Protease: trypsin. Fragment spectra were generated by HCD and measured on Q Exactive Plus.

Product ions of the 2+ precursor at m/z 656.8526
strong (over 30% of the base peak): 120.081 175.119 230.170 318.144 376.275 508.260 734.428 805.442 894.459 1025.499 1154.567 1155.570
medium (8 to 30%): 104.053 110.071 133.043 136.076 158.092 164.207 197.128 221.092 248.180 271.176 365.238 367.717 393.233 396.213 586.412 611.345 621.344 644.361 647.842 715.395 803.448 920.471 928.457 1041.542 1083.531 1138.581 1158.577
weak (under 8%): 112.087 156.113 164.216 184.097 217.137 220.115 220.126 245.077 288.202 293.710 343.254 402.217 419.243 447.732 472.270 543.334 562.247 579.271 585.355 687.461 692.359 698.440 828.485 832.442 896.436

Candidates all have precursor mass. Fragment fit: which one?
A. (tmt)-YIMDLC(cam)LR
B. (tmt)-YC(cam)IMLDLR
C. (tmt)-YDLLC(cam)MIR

(tmt)-YDLLC(cam)MIR, listed as C.

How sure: very strong
Assigned peaks: {"104.053": "immonium M", "112.087": "immonium R-NH3", "133.043": "immonium C(cam)", "136.076": "immonium Y", "158.092": "y1-NH3", "175.119": "y1", "230.170": "tag ion", "271.176": "y2-NH3", "288.202": "y2", "365.238": "a1", "393.233": "b1", "402.217": "y3-NH3", "419.243": "y3", "508.260": "b2", "562.247": "y4-NH3", "579.271": "y4", "621.344": "b3", "647.842": "p-H2O++", "692.359": "y5", "734.428": "b4", "805.442": "y6", "894.459": "b5", "920.471": "y7", "1025.499": "b6", "1138.581": "b7"}